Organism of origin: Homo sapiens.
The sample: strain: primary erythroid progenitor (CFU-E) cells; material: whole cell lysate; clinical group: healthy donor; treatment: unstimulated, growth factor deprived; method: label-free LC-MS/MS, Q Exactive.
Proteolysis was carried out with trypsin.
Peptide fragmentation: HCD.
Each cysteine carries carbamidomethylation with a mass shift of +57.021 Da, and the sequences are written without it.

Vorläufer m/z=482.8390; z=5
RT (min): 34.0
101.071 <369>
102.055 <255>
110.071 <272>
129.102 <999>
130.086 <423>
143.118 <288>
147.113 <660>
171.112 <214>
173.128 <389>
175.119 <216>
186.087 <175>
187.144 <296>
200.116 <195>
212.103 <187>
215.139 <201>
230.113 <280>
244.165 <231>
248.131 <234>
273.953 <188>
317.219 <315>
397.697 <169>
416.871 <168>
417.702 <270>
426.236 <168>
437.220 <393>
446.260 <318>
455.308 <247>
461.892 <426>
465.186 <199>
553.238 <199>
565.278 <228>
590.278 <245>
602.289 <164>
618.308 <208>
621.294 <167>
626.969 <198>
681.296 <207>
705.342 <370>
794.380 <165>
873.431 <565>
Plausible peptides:
- LTQTSGQSTHTHKEPASGDEGIK via the M+1 peak, probability 85%
Elemental formula: C99H161N31O39
Monoisotopic mass: 2408.1568 Da
Matched intensity: 64%
Backbone bonds with an ion: 9 of 22
Measured neutral mass: 2409.159 Da (M+1 peak)
Order not fixed by the main ion series: L1-T2, Q3-S5, G6-Q7, S8-E14, P15-A16, G18-D19, G21-I22
Interpreted peaks: 147.113: y1; 317.219: y3; 446.260: y4; 618.308: y6; 705.342: y7; 873.431: y9; 437.220: y9²⁺; 565.278: y16³⁺; 626.969: y18³⁺; 215.139: b2; 129.102: y1-H2O; 130.086: y1-NH3; 426.236: b4-H2O; 187.144: a2; 143.118: int(GI-CO); 171.112: int(GI); 186.087: int(GQ); 212.103: int(TQ-H2O); 230.113: int(TQ); 101.071: imm(Q); 102.055: imm(E); 110.071: imm(H)